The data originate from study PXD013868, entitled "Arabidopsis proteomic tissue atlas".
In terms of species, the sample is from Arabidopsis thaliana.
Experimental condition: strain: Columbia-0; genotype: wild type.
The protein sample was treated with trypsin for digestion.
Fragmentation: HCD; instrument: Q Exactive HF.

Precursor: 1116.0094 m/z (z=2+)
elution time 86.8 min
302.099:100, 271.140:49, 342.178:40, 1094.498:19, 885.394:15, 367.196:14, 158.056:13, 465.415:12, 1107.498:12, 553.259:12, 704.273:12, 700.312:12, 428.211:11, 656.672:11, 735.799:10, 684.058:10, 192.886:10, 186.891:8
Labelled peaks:
- 271.140: b2+
- 342.178: b3+
- 885.394: y8+
- 367.196: y3+
- 158.056: b1+
- 1107.498: precursor-NH3++
- 553.259: y5+
Call: (carb)-NLAESTTDDDLKNAFGEYGK (uncertain, 40%)
Precursor neutral mass: 2230.004 Da